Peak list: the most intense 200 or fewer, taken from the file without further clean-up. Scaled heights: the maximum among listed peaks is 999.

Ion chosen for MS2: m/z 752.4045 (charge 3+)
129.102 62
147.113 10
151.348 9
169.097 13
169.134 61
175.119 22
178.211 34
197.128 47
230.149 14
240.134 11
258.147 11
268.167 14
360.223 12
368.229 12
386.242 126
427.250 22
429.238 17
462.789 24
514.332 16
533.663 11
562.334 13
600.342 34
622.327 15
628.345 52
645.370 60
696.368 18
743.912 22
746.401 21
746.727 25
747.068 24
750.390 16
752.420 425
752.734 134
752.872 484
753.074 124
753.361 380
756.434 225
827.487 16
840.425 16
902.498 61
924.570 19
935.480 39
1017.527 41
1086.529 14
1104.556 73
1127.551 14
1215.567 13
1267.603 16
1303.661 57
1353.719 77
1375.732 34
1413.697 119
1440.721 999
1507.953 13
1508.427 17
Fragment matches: 147.113 y1 +K, 386.242 y4 +PAA, 514.332 y5 +K, 902.498 y9, 1017.527 y10 +N(+0.98), 1104.556 y11 +S, 1303.661 y13 +AQ, 750.390 y15++ +PV, 628.345 b6, 756.434 b7 +K, 427.250 b8++ +P, 1353.719 b13, 935.480 b18++, 129.102 y1-H2O, 368.229 y4-H2O, 746.401 parent-H2O+++, 240.134 int. PAA, 268.167 int. PVA
First choice: AREGTLKPVAQSN(+0.98)GETTKPAAK, probable
Precursor error: -0.0 ppm | Explained intensity: 22% | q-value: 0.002 | Precursor neutral mass: 2254.192 Da | Order not shown by the fragments: A1-L6, A10-Q11, G14-T17, P19-A21

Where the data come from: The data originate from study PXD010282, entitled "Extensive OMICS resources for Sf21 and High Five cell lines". Organisms in this study: Spodoptera frugiperda and Trichoplusia ni. Sample conditions: strain: High Five; material: cells; extract: tryptic peptides, high pH reversed-phase prefractionated; method: MaxQuant Andromeda peak list, HCD FTMS. Proteolytic enzyme: trypsin. Charge deconvolution was applied to those fragments whose charge was readable.